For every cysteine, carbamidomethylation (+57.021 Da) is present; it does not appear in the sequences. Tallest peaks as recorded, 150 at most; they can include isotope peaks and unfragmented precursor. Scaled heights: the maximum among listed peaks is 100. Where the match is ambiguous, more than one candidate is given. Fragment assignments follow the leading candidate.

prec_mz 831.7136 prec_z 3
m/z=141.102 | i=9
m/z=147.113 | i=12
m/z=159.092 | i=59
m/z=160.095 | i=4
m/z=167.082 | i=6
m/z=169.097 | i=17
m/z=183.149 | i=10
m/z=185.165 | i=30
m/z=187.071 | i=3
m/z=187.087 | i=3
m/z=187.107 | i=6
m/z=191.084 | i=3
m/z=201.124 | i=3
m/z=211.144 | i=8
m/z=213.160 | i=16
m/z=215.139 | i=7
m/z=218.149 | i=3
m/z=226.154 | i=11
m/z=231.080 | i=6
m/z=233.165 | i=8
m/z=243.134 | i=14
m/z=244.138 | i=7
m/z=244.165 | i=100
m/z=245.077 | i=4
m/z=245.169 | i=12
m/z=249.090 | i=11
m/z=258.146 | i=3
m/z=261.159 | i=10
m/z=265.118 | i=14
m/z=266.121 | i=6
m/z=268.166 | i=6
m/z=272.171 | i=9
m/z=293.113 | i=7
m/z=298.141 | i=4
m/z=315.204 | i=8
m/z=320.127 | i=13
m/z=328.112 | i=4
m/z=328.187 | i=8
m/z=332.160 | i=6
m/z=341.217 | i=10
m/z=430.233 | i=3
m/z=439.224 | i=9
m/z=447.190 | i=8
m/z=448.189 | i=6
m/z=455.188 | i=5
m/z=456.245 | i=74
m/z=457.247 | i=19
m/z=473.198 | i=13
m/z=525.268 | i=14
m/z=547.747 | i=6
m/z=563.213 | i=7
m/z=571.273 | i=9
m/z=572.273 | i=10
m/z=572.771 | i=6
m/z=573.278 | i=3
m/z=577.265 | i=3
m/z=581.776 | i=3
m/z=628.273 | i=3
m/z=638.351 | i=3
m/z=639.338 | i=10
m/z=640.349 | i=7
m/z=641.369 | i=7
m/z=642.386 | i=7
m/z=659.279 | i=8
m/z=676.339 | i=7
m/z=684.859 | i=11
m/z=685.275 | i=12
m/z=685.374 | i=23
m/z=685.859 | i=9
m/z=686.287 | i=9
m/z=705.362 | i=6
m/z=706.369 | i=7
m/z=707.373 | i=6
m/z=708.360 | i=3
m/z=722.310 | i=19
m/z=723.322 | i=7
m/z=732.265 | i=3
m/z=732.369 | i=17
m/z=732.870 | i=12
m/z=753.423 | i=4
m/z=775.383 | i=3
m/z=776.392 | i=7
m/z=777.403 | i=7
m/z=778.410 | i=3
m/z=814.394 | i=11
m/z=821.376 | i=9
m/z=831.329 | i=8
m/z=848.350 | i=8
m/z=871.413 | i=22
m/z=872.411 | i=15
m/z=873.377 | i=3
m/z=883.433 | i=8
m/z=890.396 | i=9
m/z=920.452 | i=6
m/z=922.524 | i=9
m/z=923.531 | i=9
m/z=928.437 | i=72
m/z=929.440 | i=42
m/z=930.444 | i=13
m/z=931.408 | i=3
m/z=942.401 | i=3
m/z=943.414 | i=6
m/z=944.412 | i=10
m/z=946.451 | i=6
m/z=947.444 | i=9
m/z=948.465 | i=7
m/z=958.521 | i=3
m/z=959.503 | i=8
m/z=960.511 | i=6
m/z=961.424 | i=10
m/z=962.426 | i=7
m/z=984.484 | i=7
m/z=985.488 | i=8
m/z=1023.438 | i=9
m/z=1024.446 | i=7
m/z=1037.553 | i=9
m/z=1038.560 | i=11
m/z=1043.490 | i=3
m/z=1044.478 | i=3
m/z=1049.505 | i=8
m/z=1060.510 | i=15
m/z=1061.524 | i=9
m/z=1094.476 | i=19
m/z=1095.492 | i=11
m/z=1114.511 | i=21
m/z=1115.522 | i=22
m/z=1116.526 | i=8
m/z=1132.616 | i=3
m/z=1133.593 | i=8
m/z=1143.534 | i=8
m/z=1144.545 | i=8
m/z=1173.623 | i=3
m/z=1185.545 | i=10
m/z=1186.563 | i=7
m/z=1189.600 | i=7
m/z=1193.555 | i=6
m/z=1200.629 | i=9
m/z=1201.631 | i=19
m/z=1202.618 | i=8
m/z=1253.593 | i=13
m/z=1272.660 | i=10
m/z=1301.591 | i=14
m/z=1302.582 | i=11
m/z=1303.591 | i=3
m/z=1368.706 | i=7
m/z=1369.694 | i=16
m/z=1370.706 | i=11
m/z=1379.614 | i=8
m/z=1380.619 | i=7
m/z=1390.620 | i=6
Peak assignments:
147.113  y1
159.092  W immonium
160.095  W immonium M+1
169.097  internal-SV-H2O
185.165  a2
187.071  internal-EG
187.107  internal-SV
201.124  internal-VT
213.160  b2
226.154  y2-H2O
231.080  internal-TM[Oxidation]-H2O
244.165  y2
245.077  internal-DE
245.169  y2 M+1
249.090  internal-TM[Oxidation]
320.127  internal-TM[Oxidation]A
328.112  internal-DPD
328.187  b3
439.224  b4-H2O
456.245  y4
457.247  y4 M+1
571.273  y5
814.394  y8
871.413  y9
872.411  y9 M+1
890.396  b8
928.437  y10
929.440  y10 M+1
930.444  y10 M+2
943.414  b9-H2O
961.424  b9
962.426  b9 M+1
1114.511  y11
1115.522  y11 M+1
1116.526  y11 M+2
1143.534  b11-H2O
1144.545  b11-H2O M+1
1185.545  y12
1379.614  b13
1380.619  b13 M+1
What it could be:
#1 LVDEGNFDAVTM[Oxidation]AWGGGSVDPDPK - high, 99%
Modifications: oxidation on M12; Formula: C108H161N27O39S; Monoisotopic mass: 2492.1166 Da; Share of listed intensity explained: 46%; Bonds covered: 13 of 23; Observed mass: 2492.119 Da; Order taken from the database: L1-V2, E4-D8, V10-M12, G17-V19, P21-D22
Likely also present: YEPAYDGLISLYEK (2+, m/z 830.91): b2 293.113, y5 639.338, y8 922.524, y9 1037.553, y12 1368.706

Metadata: Conditions of this sample: organism: Bdellovibrio bacteriovorus; material: cells; extract: whole cell extract; method: Q Exactive, HCD, 120 min gradient. The protein sample was treated with trypsin for digestion. The fragments were produced by HCD.